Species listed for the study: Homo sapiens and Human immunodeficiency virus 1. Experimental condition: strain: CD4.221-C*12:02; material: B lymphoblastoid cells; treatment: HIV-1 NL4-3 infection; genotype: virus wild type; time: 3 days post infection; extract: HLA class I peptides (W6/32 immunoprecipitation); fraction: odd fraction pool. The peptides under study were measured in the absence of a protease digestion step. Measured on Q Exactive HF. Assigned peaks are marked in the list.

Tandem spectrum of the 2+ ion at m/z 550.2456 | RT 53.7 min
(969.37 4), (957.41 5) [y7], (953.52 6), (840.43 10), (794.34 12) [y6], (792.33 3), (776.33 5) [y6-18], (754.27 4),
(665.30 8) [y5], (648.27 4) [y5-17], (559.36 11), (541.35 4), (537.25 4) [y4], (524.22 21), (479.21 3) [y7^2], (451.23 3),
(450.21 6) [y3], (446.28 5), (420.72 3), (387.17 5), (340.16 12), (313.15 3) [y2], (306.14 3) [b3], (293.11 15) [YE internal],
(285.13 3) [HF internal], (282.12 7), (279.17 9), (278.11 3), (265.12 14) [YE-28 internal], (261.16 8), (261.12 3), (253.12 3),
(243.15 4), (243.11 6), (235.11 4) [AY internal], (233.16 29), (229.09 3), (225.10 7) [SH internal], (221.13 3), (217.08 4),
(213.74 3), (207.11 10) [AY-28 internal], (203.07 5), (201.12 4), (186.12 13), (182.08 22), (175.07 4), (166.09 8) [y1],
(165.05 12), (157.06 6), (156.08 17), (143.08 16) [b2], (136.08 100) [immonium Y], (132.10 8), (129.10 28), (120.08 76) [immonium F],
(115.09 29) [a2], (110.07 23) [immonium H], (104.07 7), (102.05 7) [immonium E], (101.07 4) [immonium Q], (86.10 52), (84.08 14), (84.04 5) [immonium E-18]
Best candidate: AAYEQSHFF - high, 99%
Molecular formula: C52H66N12O15
Precursor mass error: -0.4 ppm
Matched intensity: 50%
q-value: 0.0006
Taxon: Homo sapiens
Neutral mass: 1098.477 Da
Stretches of unproven order: none